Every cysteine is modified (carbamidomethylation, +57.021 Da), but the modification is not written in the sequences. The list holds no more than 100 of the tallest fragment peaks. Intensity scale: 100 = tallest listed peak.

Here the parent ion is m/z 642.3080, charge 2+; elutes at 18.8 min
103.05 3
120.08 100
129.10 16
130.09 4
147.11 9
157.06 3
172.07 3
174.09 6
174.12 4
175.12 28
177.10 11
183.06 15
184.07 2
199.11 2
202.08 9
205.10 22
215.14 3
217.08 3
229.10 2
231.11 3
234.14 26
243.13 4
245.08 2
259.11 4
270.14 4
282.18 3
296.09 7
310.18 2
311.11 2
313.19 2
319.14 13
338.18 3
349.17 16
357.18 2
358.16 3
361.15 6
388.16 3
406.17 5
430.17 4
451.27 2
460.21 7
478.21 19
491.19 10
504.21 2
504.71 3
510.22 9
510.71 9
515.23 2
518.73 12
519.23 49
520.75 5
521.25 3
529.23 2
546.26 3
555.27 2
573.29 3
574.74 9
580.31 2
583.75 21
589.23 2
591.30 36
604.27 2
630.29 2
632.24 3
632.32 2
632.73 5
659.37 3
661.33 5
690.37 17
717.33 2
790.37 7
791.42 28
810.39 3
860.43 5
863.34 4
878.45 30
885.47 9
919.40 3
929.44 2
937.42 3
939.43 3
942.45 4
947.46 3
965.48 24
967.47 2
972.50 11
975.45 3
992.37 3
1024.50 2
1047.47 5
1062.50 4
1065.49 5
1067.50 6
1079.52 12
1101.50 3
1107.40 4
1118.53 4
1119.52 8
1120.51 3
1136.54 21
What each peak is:
120.08 → Imm-F
129.10 → y1-H2O
130.09 → y1-NH3
147.11 → y1
172.07 → GN internal
174.09 → NS-CO internal
177.10 → a2
184.07 → NS-H2O internal
202.08 → NS internal
205.10 → b2
215.14 → LE-CO internal
217.08 → ED-CO internal
234.14 → y2
243.13 → LE internal
245.08 → ED internal
259.11 → GNS internal
319.14 → b3
349.17 → y3
358.16 → LED internal
388.16 → b4-H2O
406.17 → b4
460.21 → y4-H2O
478.21 → y4
573.29 → y5-H2O
591.30 → y5
690.37 → y6
791.42 → y7
860.43 → y8-H2O
878.45 → y8
965.48 → y9
1062.50 → y10-NH3
1079.52 → y10
1118.53 → y11-H2O
1119.52 → y11-NH3
1136.54 → y11
Top hit: FGNSSTVLEDSK
ID confidence: 99%
Modifications: none | Elemental formula: C54H86N14O22 | Calculated mass: 1282.6041 Da | Backbone bonds with an ion: 11 of 11 | Protein: Serum amyloid A-4 protein (SAA4, P35542) | Protein positions: 92-103 | Species: Homo sapiens

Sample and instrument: In terms of species, the sample is from Homo sapiens. Recorded for this sample: material: high density lipoprotein (HDL) particles; clinical group: chronic heart failure, NYHA class IIIb; fraction: SCX salt step 2 mM; method: 2D SCX/RP LC-MS/MS, Q Exactive. Fragmentation = HCD.